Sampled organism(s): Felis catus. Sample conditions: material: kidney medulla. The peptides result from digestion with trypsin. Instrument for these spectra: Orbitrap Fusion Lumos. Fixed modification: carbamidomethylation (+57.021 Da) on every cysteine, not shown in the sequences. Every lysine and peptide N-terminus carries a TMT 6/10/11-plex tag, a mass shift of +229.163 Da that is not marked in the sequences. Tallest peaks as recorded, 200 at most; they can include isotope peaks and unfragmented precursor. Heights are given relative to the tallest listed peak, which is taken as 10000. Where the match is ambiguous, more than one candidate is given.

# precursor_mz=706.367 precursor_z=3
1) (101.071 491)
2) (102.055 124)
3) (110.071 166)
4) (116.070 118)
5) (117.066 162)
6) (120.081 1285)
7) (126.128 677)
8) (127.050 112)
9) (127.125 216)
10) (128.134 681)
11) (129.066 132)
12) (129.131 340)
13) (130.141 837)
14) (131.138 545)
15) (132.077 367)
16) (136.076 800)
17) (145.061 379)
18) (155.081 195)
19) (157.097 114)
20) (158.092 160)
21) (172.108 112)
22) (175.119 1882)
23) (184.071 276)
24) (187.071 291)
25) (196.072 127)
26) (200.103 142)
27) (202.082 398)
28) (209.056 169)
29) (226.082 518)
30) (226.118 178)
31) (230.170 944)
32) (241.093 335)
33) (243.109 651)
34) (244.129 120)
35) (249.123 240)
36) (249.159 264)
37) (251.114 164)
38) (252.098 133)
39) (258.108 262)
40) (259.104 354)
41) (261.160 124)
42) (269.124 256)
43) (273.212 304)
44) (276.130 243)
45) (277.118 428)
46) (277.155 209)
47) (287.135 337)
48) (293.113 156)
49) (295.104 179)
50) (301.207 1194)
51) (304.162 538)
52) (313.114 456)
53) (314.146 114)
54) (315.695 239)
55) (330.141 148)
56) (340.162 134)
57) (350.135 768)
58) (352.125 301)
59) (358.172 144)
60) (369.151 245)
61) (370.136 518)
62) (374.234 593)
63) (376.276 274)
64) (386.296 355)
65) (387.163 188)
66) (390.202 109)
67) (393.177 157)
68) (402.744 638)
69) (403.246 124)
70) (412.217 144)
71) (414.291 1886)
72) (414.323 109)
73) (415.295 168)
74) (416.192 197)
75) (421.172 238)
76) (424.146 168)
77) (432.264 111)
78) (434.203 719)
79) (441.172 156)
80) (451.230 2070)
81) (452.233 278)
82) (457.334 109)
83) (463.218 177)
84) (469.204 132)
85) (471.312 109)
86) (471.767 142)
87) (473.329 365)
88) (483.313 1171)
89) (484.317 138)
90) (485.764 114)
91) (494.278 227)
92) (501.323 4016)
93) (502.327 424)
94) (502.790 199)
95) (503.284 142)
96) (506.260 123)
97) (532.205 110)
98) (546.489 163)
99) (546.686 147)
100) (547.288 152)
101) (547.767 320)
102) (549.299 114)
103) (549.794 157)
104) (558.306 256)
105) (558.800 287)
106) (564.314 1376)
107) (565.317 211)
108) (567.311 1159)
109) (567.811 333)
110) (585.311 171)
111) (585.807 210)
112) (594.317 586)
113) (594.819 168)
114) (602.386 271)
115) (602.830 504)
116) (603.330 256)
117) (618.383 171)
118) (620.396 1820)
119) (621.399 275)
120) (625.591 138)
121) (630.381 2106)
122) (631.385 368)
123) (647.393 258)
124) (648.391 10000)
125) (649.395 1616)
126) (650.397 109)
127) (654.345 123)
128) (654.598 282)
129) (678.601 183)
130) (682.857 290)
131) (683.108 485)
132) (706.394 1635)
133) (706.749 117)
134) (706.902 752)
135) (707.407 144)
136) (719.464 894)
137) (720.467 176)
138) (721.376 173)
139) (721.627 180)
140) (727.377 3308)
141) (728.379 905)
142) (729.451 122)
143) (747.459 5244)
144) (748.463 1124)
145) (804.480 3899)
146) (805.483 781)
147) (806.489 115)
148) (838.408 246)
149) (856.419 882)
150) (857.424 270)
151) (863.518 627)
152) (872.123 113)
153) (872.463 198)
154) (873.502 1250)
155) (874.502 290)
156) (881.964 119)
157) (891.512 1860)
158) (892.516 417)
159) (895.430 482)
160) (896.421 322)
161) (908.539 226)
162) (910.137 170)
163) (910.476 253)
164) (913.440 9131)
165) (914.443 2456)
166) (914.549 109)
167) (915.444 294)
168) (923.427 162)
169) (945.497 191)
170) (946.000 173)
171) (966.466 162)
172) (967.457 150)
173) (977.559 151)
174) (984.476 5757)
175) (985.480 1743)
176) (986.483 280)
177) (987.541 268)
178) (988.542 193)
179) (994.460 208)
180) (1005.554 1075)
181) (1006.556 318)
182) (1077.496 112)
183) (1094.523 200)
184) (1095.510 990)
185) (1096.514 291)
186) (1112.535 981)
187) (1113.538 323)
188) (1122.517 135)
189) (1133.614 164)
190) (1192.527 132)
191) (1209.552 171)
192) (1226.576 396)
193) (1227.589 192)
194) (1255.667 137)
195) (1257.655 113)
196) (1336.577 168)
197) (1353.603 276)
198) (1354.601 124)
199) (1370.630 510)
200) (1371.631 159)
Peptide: AISFVGSNQAGEYIFER (confident)
Backbone bonds with an ion: 16 of 16
Source protein: methylmalonate-semialdehyde dehydrogenase (CoA acylating) (ALDH6A1, A0ABI8AAA9)
Species: Felis catus
Neutral mass: 2116.079 Da
Residues the ladder does not order: none
Ion assignments: 101.071 (Q immonium) | 102.055 (E immonium) | 117.066 (int. GS-28) | 120.081 (F immonium) | 126.128 (reporter ion) | 127.050 (int. GS-18) | 127.125 (reporter ion) | 128.134 (reporter ion) | 129.066 (int. AG) | 129.131 (reporter ion) | 130.141 (reporter ion) | 131.138 (reporter ion) | 136.076 (Y immonium) | 145.061 (int. GS) | 157.097 (int. VG) | 158.092 (y1-17) | 172.108 (int. QA-28) | 175.119 (y1) | 184.071 (int. SN-18) | 187.071 (int. GE) | 200.103 (int. QA) | 202.082 (int. SN) | 226.118 (y3^2) | 230.170 (whole tag) | 241.093 (int. GSN-18) | 243.109 (int. NQ) | 244.129 (int. VGS) | 249.123 (int. FE-28) | 249.159 (int. YI-28) | 258.108 (int. AGE) | 259.104 (int. GSN) | 261.160 (int. IF) | 273.212 (a1) | 277.118 (int. FE) | 277.155 (int. YI) | 287.135 (y2-17) | 293.113 (int. EY) | 301.207 (b1) | 304.162 (y2) | 314.146 (int. NQA) | 330.141 (int. SNQ) | 350.135 (int. GEY) | 358.172 (int. VGSN) | 386.296 (a2) | 387.163 (int. GSNQ) | 390.202 (int. IFE) | 414.291 (b2) | 415.295 (b2+i) | 421.172 (int. AGEY) | 434.203 (y3-17) | 451.230 (y3) | 452.233 (y3+i) | 463.218 (int. GEYI) | 473.329 (a3) | 483.313 (b3-18) | 484.317 (b3-18+i) | 501.323 (b3) | 502.327 (b3+i) | 547.288 (y4-17) | 547.767 (y9-18^2) | 564.314 (y4) | 565.317 (y4+i) | 620.396 (a4) | 621.399 (a4+i) | 630.381 (b4-18) | 631.385 (b4-18+i) | 648.391 (b4) | 649.395 (b4+i) | 650.397 (b4+2i) | 719.464 (a5) | 720.467 (a5+i) | 727.377 (y5) | 728.379 (y5+i) | 729.451 (b5-18) | 747.459 (b5) | 748.463 (b5+i) | 804.480 (b6) | 805.483 (b6+i) | 806.489 (b6+2i) | 838.408 (y6-18) | 856.419 (y6) | 857.424 (y6+i) | 863.518 (a7) | 873.502 (b7-18) | 874.502 (b7-18+i) | 891.512 (b7) | 892.516 (b7+i) | 895.430 (y7-18) | 896.421 (y7-17) | 913.440 (y7) | 914.443 (y7+i) | 915.444 (y7+2i) | 966.466 (y8-18) | 967.457 (y8-17) | 977.559 (a8) | 984.476 (y8) | 985.480 (y8+i) | 986.483 (y8+2i) | 987.541 (b8-18) | 988.542 (b8-18+i) | 1005.554 (b8) | 1006.556 (b8+i) | 1094.523 (y9-18) | 1095.510 (y9-17) | 1096.514 (y9-17+i) | 1112.535 (y9) | 1113.538 (y9+i) | 1133.614 (b9) | 1209.552 (y10-17) | 1226.576 (y10) | 1227.589 (y10+i) | 1353.603 (y12-17) | 1354.601 (y12-17+i) | 1370.630 (y12) | 1371.631 (y12+i)